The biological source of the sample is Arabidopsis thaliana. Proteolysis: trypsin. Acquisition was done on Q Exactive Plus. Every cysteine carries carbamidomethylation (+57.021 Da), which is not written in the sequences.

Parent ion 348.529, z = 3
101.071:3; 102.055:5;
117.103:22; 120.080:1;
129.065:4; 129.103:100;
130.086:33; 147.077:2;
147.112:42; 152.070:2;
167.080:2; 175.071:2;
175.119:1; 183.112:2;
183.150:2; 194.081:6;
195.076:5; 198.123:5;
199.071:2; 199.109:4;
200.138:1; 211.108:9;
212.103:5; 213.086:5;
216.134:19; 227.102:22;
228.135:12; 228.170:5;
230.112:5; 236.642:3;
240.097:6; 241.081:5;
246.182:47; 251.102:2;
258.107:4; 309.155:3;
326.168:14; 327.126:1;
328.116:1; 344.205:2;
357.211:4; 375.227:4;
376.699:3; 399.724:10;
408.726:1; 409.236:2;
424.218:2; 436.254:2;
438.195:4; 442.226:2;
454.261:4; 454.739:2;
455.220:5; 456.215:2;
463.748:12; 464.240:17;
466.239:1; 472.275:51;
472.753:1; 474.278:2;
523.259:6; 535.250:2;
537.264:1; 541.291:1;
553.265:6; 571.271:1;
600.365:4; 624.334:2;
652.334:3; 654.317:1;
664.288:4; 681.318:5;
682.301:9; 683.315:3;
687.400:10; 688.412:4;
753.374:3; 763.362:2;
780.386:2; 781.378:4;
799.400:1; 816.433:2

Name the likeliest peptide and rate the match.
VQESKPEVK
Conf.: 99%

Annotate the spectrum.
147.112 y1 | 246.182 y2 | 375.227 y3 | 472.275 y4 | 236.642 y4++ | 600.365 y5 | 687.400 y6 | 344.205 y6++ | 816.433 y7 | 408.726 y7++ | 472.753 y8++ | 228.135 b2 | 129.103 y1-H2O | 130.086 y1-NH3 | 228.170 y2-H2O | 357.211 y3-H2O | 454.261 y4-H2O | 399.724 y7-H2O++ | 463.748 y8-H2O++ | 464.240 y8-NH3++ | 211.108 b2-NH3 | 652.334 b6-NH3 | 780.386 b7-H2O | 781.378 b7-NH3 | 200.138 a2 | 198.123 internal SK-H2O | 199.109 internal PE-CO | 216.134 internal SK | 227.102 internal PE | 230.112 internal QE-CO | 240.097 internal QE-H2O | 258.107 internal QE | 326.168 internal PEV | 442.226 internal ESKP | 101.071 imm(Q) | 102.055 imm(E)

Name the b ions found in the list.
b2.

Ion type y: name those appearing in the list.
y1, y2, y3, y4, y5, y6, y7 and y8.